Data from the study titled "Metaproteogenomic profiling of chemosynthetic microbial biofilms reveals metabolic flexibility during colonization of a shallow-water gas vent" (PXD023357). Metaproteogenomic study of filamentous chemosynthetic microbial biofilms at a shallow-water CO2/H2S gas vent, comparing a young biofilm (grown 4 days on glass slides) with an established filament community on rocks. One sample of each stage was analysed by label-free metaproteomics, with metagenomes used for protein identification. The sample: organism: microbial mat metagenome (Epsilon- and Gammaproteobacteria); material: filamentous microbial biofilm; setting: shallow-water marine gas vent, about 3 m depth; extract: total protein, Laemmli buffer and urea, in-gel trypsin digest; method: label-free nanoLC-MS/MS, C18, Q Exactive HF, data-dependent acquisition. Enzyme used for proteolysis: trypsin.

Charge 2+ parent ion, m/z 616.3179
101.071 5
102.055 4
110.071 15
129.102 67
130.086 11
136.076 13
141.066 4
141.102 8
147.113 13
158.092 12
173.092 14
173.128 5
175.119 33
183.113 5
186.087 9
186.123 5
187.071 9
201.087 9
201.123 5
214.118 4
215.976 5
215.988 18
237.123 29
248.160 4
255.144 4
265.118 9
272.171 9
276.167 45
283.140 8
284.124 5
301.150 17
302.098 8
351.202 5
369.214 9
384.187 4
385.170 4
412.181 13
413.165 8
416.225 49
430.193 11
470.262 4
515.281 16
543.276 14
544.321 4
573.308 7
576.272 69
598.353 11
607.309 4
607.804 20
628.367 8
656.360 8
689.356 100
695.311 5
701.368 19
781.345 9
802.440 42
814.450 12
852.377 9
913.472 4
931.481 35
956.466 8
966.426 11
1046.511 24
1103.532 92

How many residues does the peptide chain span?
Peptide length = 11 residues.

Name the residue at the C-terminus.
Arginine, symbol R.

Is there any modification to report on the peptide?
No.

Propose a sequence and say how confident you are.
KGDEILGNETR
How sure: 99%
Could also be: -

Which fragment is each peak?
102.055 → immonium E
158.092 → y(1)-17
175.119 → y(1)
186.123 → b(2)
276.167 → y(2)
283.140 → b(3)-18
284.124 → b(3)-17
301.150 → b(3)
302.098 → internal-GDE
412.181 → b(4)-18
413.165 → b(4)-17
430.193 → b(4)
515.281 → a(5)
543.276 → b(5)
576.272 → y(5)
607.309 → p-18^2
607.804 → p-17^2
628.367 → a(6)
656.360 → b(6)
689.356 → y(6)
802.440 → y(7)
913.472 → y(8)-18
931.481 → y(8)
956.466 → b(9)
1046.511 → y(9)
1103.532 → y(10)

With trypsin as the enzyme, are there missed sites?
1 skipped, after K1.